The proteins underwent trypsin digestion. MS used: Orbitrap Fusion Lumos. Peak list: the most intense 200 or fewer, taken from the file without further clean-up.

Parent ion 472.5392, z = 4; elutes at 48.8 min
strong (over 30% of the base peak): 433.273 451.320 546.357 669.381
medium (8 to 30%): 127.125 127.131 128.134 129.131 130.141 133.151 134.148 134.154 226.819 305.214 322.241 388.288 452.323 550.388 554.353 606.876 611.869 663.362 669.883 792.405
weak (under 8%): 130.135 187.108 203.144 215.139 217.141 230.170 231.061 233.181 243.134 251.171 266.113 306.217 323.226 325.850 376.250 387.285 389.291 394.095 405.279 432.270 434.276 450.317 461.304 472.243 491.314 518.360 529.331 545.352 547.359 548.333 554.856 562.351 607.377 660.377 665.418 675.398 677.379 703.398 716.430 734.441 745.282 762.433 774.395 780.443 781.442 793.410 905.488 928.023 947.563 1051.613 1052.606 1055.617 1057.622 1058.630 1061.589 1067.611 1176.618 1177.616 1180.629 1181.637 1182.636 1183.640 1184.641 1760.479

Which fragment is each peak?
451.320 y1, 550.388 y2, 665.418 y3, 780.443 y4, 606.876 y5^2, 433.273 b1, 546.357 b2, 675.398 b3, 554.353 b4^2, 611.869 b5^2, 669.381 b6^2, 762.433 y4-18, 529.331 b2-17, 545.352 b4-18^2, 660.377 b6-18^2, 405.279 a1, 518.360 a2, 215.139 int. LE-28, 231.061 int. DD, 243.134 int. LE, 548.333 int. K(+304.21)D, 562.351 int. EK(+304.21), 663.362 int. K(+304.21)DD, 677.379 int. EK(+304.21)D, 792.405 int. EK(+304.21)DD, 305.214 tag ion, 127.125 reporter, 127.131 reporter, 128.134 reporter, 129.131 reporter, 130.135 reporter, 130.141 reporter, 133.151 reporter, 134.148 reporter, 134.154 reporter, 306.217 tag ion iso1, 434.276 b1 iso1, 452.323 y1 iso1, 547.359 b2 iso1, 554.856 b4^2 iso1, 607.377 y5^2 iso1, 669.883 b6^2 iso1, 781.442 y4 iso1, 793.410 int. EK(+304.21)DD iso1

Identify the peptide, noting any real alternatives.
  (+304.21)-QLEK(+304.21)DDVK(+304.21) [0.99]

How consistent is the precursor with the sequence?
Error in ppm: -0.9 (calculated m/z 472.5396).

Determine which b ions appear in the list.
b1, b2, b3, b4, b5 and b6.

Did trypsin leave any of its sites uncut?
Uncut after K4; total 1.